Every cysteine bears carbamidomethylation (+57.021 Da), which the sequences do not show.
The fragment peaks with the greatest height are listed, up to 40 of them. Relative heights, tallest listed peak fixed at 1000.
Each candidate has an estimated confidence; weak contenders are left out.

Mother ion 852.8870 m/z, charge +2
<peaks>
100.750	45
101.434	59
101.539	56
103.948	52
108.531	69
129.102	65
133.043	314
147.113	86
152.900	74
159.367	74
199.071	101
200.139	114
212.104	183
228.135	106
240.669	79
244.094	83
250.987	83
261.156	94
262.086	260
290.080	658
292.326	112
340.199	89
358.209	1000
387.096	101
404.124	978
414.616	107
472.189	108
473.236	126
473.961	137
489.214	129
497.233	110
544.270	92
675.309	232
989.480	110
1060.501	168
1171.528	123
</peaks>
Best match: CENIQASNIMADPNK
Conf.: 99%
Modified residues: only the fixed ones | Error: -0.7 ppm | Matched intensity: 76% | Bonds covered: 10 of 14 | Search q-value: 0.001 | From protein: LOC398743 protein (upk3a.L, Q75W53) | Protein positions: 103-117 | Species: Xenopus laevis | Precursor neutral mass: 1703.759 Da | Residues whose order the peaks leave open: C1-E2, I4-Q5, S7-I9
Assignments: 147.113 = y1, 261.156 = y2, 358.209 = y3, 473.236 = y4, 544.270 = y5, 675.309 = y6, 989.480 = y9, 1060.501 = y10, 290.080 = b2, 404.124 = b3, 129.102 = y1-H2O, 340.199 = y3-H2O, 387.096 = b3-NH3, 133.043 = a1, 262.086 = a2, 200.139 = int. NI-CO, 212.104 = int. PN, 228.135 = int. NI, 244.094 = int. EN

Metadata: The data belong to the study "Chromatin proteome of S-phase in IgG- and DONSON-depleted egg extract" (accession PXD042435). Organism(s): Xenopus laevis. Replicating chromatin from Xenopus laevis egg extract was isolated in mid S-phase to test the role of DONSON in DNA replication. Extract was immunodepleted with control IgG or DONSON antibodies, and the chromatin proteome was analysed by mass spectrometry after gel fractionation. Conditions of this sample: material: egg extract replicating chromatin; fraction: band 10. For digestion, trypsin was used. The spectra were recorded on Orbitrap Fusion Lumos.